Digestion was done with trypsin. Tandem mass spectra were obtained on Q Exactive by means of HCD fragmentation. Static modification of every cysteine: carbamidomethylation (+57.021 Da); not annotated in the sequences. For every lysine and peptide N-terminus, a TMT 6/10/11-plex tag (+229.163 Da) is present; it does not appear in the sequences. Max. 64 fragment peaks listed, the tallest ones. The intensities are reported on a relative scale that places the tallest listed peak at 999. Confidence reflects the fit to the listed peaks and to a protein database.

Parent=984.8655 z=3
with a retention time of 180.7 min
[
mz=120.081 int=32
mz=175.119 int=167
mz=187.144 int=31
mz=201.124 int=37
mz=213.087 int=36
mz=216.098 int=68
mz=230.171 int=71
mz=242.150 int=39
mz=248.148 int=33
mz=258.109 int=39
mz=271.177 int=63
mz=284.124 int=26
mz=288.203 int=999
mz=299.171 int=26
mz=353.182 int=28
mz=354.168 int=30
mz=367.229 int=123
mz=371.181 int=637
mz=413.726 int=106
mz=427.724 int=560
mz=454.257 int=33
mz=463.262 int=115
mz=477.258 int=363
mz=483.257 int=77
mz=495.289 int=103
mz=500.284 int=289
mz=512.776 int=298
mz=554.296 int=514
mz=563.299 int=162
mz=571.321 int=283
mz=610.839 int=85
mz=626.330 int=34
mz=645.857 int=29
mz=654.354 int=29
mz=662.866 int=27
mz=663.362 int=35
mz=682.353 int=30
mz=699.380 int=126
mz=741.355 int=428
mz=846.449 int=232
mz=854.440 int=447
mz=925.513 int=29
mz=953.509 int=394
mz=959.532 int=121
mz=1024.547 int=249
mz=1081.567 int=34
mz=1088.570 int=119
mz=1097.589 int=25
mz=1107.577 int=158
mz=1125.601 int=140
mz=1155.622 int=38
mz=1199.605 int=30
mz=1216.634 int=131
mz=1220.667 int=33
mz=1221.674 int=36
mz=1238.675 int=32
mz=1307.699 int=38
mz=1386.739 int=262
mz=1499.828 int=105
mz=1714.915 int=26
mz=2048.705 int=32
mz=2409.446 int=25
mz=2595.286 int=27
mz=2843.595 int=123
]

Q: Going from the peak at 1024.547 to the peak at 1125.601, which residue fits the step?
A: Spacing 101.054 -> threonine (T), residue mass 101.048.

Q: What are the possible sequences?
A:
1) HQMDLVATLSQLGLQELFQAPDLR (firm, 99%)

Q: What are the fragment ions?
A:
* 175.119 = y1
* 288.203 = y2
* 500.284 = y4
* 571.321 = y5
* 699.380 = y6
* 846.449 = y7
* 959.532 = y8
* 1088.570 = y9
* 1216.634 = y10
* 1386.739 = y12
* 1499.828 = y13
* 1714.915 = y15
* 367.229 = b1
* 495.289 = b2
* 248.148 = b2^2
* 626.330 = b3
* 741.355 = b4
* 371.181 = b4^2
* 854.440 = b5
* 427.724 = b5^2
* 953.509 = b6
* 477.258 = b6^2
* 1024.547 = b7
* 512.776 = b7^2
* 1125.601 = b8
* 563.299 = b8^2
* 1238.675 = b9
* 663.362 = b10^2
* 271.177 = y2-17
* 483.257 = y4-17
* 554.296 = y5-17
* 682.353 = y6-17
* 1199.605 = y10-17
* 1155.622 = y21-17^2
* 1107.577 = b8-18
* 1220.667 = b9-18
* 610.839 = b9-18^2
* 1307.699 = b10-18
* 654.354 = b10-18^2
* 925.513 = a6
* 201.124 = internal LS
* 213.087 = internal PD
* 216.098 = internal SQ
* 242.150 = internal QL
* 258.109 = internal QE
* 284.124 = internal APD
* 299.171 = internal QLG
* 120.081 = immonium F
* 230.171 = intact tag
* 1221.674 = b9-18+i

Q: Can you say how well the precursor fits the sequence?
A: The theoretical value, m/z 984.8653, yields a relative error of +0.2 ppm.

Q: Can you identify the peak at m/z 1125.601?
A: m/z 1125.601 = b8; the first 8 residues (HQMDLVAT), charge 1+.